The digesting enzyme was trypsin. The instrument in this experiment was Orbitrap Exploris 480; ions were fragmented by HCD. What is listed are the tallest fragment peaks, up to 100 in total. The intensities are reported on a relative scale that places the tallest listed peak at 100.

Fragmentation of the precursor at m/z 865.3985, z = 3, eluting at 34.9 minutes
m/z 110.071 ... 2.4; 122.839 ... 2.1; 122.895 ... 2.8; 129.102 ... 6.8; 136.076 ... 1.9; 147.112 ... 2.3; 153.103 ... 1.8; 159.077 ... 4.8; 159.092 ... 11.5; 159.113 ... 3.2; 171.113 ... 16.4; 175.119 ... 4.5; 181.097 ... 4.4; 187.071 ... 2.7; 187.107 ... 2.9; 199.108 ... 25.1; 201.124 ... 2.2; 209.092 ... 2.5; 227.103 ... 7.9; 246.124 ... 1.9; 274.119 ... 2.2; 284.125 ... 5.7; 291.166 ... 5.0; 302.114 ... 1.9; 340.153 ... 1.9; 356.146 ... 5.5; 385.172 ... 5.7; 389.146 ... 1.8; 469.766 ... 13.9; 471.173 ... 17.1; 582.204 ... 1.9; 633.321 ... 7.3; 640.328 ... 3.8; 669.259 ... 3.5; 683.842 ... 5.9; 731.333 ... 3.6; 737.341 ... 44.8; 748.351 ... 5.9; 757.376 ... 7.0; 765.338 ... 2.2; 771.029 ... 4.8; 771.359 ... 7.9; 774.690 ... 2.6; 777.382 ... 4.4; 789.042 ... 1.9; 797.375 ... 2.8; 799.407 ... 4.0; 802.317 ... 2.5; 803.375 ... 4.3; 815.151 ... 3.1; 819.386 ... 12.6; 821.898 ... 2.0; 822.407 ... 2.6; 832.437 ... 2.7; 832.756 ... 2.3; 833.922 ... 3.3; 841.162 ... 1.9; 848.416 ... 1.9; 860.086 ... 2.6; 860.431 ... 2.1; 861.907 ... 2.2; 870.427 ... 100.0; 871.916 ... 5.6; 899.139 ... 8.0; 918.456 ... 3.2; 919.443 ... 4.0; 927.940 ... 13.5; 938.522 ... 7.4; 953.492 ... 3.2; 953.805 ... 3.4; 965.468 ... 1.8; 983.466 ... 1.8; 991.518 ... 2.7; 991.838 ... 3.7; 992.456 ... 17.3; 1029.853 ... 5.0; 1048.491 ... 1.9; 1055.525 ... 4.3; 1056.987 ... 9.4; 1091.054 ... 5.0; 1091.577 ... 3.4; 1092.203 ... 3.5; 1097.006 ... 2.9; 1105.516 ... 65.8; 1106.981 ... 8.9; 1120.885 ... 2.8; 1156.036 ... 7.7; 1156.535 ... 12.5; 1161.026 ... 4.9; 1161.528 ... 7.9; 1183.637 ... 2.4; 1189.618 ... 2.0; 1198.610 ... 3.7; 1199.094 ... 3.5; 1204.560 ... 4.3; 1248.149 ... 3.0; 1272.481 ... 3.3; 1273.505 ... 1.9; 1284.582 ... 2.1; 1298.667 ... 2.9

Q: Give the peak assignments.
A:
175.12,y1
938.52,y7
469.77,y7²⁺
640.33,y10²⁺
683.84,y11²⁺
757.38,y12²⁺
821.90,y13²⁺
870.43,y14²⁺
927.94,y15²⁺
992.46,y16²⁺
1056.99,y17²⁺
1105.52,y18²⁺
1156.04,y19²⁺
771.03,y19³⁺
1204.56,y20²⁺
803.38,y20³⁺
187.07,b2
284.13,b3
385.17,b4
861.91,y14-NH3²⁺
983.47,y16-H2O²⁺
1097.01,y18-NH3²⁺
159.08,a2
171.11,int PT-CO
181.10,int PT-H2O
199.11,int PT
209.09,int PE-H2O
227.10,int PE
356.15,int PEE
471.17,int PEED
136.08,imm Y
771.36,y19³⁺ isotope
822.41,y13²⁺ isotope
1156.54,y19²⁺ isotope

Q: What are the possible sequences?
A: DAPTPEEDPEFSPEDIRYSMIR, 99%